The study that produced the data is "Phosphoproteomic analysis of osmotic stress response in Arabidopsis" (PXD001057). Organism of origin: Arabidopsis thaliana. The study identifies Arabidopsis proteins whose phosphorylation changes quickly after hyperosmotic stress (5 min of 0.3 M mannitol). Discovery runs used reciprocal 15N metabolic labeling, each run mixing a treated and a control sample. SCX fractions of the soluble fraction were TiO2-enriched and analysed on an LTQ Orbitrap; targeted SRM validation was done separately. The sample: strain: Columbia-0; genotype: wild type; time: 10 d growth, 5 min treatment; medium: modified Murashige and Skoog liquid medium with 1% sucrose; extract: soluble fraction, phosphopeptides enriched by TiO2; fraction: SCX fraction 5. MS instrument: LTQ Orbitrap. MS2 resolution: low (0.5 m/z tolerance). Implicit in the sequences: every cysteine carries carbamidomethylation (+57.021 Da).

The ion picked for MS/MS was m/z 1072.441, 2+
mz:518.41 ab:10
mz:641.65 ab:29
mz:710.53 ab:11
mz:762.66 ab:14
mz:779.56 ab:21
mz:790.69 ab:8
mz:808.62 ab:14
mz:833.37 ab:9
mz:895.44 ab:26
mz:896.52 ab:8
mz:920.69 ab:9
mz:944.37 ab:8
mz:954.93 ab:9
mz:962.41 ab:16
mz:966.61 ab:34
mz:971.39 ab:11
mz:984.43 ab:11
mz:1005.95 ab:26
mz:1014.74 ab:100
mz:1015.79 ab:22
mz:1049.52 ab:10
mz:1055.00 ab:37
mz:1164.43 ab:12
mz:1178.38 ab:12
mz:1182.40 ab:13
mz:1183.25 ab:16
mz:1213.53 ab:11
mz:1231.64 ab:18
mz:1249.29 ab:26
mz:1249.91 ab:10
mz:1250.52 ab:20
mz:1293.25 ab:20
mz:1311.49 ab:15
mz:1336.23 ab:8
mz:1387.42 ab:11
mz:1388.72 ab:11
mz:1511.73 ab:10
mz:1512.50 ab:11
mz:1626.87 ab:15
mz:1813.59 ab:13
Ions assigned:
ion	m/z
y7	808.62
y8 +S	895.44
y9 +A	966.61
y11 +DT	1182.40
y12 +E	1311.49
y14 +SL	1511.73
y15 +D	1626.87
b4	518.41
b7 +DSL	833.37
b8 +E	962.41
b10 +DT	1178.38
b11 +A	1249.29
b16	1813.59
y7-H3PO4	710.53
y11-H2O	1164.43
y12-H3PO4	1213.53
b8-H2O	944.37
b11-H2O	1231.64
y10-H2O or a9	1049.52
y8 iso1	896.52
Candidate: ICEDDSLEDTASS[Phospho]PVNSPK [75%]; or ICEDDSLEDTASSPVNS[Phospho]PK [20%]
Localization is not certain.
From protein: Vascular-related unknown protein 1 (VUP1, Q9LSZ3)
Protein's organism: Arabidopsis thaliana